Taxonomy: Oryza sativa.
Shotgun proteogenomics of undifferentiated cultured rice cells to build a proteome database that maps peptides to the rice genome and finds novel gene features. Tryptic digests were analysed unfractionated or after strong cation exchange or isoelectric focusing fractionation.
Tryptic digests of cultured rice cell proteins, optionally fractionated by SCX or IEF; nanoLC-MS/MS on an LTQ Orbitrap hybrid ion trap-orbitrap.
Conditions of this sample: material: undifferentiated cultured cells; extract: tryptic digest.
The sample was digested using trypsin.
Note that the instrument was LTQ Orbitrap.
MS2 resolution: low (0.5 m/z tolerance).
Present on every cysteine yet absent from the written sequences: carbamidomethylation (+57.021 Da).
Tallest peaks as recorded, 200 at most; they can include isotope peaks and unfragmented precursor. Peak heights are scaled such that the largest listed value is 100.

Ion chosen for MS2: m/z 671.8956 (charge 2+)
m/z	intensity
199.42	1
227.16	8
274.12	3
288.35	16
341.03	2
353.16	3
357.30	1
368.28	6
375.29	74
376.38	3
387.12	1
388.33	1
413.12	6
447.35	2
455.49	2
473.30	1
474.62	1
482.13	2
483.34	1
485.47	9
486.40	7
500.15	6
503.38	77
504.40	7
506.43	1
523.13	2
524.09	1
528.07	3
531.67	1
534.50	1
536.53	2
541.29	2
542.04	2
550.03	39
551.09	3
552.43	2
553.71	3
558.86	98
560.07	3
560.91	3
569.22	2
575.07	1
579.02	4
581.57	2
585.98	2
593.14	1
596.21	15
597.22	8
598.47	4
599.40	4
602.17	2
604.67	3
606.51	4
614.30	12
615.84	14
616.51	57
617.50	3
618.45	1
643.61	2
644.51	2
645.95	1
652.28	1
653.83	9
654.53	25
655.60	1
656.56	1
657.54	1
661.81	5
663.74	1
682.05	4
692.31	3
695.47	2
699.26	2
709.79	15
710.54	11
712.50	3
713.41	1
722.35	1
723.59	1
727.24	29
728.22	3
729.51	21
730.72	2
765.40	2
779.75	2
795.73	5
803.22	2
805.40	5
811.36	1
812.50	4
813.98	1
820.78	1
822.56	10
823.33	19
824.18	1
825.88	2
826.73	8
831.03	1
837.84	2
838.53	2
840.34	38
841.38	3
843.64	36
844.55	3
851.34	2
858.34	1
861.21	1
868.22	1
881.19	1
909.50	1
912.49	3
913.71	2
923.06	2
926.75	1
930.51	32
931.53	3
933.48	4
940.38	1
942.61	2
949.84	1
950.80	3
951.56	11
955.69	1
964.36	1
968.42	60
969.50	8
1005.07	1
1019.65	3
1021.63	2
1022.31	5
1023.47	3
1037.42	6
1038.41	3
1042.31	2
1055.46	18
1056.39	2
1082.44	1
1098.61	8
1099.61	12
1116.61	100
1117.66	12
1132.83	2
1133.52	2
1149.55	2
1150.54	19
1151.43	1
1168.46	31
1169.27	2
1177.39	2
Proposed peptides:
  IIWSNLLQSLR, probability 0.99
Explained intensity: 77% | Bond coverage: 10 of 10 | Neutral mass: 1341.777 Da | Residues the ladder does not order: none
Peak annotations:
y9: 1116.61
y9++: 558.86
y4: 503.38
y3: 375.29
b8: 968.42
y5: 616.51
y9-H2O++: 550.03
b7: 840.34
y7: 843.64
y8: 930.51
b10: 1168.46
b6: 727.24
y6: 729.51
b10-H2O: 1150.54
b7-NH3: 823.33
b9: 1055.46
y2: 288.35
b5-H2O: 596.21
y10++: 615.84
b5: 614.30
y9-NH3: 1099.61
y9 13C: 1117.66
b8-NH3: 951.56
b6-NH3: 710.54
b7-H2O: 822.56
b8 13C: 969.50
y9-H2O: 1098.61
b2: 227.16
y4 13C: 504.40
b4: 500.15
y5-NH3: 599.40
y5-H2O: 598.47
y8 13C: 931.53
y5 13C: 617.50
b6 13C: 728.22
b7 13C: 841.38
y7 13C: 844.55
y8-H2O: 912.49
y3 13C: 376.38
y6-NH3: 712.50
b10 13C: 1169.27
b9 13C: 1056.39
b10-H2O 13C: 1151.43
y6-NH3 13C: 713.41
b7-NH3 13C: 824.18